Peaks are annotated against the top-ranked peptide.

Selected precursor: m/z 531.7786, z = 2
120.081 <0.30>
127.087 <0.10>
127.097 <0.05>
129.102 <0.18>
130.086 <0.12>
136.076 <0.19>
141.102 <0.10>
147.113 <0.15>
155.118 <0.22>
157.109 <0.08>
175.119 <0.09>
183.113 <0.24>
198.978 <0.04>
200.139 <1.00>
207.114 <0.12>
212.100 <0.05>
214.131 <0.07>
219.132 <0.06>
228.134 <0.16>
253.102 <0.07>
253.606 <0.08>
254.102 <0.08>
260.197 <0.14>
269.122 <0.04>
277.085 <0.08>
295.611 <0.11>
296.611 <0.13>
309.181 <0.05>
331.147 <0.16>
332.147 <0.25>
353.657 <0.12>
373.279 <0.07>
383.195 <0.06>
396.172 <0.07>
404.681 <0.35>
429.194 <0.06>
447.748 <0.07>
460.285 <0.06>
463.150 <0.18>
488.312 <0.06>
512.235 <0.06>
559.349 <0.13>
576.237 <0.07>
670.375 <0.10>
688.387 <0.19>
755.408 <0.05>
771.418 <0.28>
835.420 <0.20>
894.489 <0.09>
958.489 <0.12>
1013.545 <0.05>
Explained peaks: 147.11 (y1+ +K), 260.20 (y2+ +L), 373.28 (y3+ +L), 488.31 (y4+ +D), 559.35 (y5+ +A), 688.39 (y6+ +E), 835.42 (y7+ +M[Oxidation]), 228.13 (b2+ +NI), 129.10 (y1-H2O+), 130.09 (y1-NH3+), 670.38 (y6-H2O+), 200.14 (a2+), 429.19 (int EADL), 463.15 (int M[Oxidation]EAD)
Proposed sequence: NIM[Oxidation]EADLLK, 0.99
Chemical formula: C45H79N11O16S
Monoisotopic mass: 1061.5427 Da
Precursor mass error: -0.0 ppm
Matched intensity: 39%
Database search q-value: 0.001
Organism: Salpingoeca rosetta
Order taken from the database: N1-I2

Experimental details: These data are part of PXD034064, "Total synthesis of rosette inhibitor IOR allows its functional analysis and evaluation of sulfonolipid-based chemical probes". Enzymatic digestion was performed using trypsin.